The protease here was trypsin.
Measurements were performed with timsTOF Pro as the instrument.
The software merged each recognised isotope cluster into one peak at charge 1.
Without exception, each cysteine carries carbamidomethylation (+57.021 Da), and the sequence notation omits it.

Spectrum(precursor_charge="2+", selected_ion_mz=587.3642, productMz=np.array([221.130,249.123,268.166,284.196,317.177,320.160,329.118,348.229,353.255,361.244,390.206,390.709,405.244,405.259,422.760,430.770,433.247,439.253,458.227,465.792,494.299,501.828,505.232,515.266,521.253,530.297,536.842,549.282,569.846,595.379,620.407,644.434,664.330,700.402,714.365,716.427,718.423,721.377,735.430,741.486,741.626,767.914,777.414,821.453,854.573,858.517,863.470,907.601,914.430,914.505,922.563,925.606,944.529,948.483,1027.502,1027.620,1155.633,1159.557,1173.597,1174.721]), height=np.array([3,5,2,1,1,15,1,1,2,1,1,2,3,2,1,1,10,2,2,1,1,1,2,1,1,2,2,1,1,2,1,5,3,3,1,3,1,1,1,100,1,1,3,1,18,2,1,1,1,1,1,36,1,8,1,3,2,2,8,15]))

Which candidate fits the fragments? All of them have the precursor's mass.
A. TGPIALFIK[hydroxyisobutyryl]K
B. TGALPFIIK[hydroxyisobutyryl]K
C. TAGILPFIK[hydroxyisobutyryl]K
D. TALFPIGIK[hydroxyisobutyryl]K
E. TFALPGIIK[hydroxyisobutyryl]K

Answer: E

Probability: 85%
Identified fragments: y2 361.244, y5 644.434, y6 741.486, y7 854.573, y8 925.606, y9^2 536.842, b2 249.123, b3 320.160, b4 433.247, b5 530.297, b7 700.402, b9 1027.620, a2 221.130, int. LPG 268.166, int. GII 284.196, int. PGIIK[hydroxyisobutyryl] 595.379